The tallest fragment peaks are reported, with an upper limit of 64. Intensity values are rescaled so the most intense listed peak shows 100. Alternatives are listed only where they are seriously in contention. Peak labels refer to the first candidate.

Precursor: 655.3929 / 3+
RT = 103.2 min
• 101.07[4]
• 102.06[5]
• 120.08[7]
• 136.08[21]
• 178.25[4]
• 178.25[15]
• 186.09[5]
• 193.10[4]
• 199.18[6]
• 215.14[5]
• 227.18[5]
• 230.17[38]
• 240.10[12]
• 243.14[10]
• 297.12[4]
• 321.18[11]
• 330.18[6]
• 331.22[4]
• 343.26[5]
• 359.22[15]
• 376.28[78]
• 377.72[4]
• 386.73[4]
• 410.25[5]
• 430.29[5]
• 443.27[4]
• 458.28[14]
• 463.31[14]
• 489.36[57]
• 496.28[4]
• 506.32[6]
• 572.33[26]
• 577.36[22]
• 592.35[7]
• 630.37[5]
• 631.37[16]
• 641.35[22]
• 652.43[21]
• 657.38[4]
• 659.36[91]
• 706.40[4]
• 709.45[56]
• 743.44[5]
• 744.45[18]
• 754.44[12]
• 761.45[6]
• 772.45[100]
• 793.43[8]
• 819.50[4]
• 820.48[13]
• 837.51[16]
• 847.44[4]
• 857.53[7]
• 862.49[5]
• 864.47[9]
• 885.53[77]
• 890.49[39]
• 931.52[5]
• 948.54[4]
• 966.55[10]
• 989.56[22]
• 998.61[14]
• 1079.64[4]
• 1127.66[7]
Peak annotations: 376.28 -> y1, 489.36 -> y2, 652.43 -> y3, 709.45 -> y4, 837.51 -> y5, 966.55 -> y6, 1079.64 -> y7, 359.22 -> b1, 458.28 -> b2, 572.33 -> b3, 659.36 -> b4, 772.45 -> b5, 885.53 -> b6, 998.61 -> b7, 1127.66 -> b8, 820.48 -> y5-NH3, 948.54 -> y6-H2O, 641.35 -> b4-H2O, 754.44 -> b5-H2O, 331.22 -> a1, 430.29 -> a2, 631.37 -> a4, 744.45 -> a5, 857.53 -> a6, 186.09 -> QG internal, 199.18 -> LL-CO internal, 215.14 -> LE-CO internal, 227.18 -> LL internal, 243.14 -> LE internal, 101.07 -> Imm-Q, 102.06 -> Imm-E, 136.08 -> Imm-Y, 230.17 -> intact tag
Rank 1: (+229.16)-EVNSLLLEQGYLK(+229.16) - confident
Precursor error: +8.8 ppm | Explained intensity: 75% | Backbone bonds with an ion: 12 of 12

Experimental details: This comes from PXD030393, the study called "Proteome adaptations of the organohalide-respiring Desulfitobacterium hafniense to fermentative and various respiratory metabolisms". The sample under study is from Desulfitobacterium hafniense DCB-2. Sample conditions: strain: DCB-2; material: cells; extract: OFF-Gel peptide fraction; fraction: 02. Cleaved with trypsin. Mass spectrometer: Orbitrap Fusion Lumos. Fragmentation method: HCD.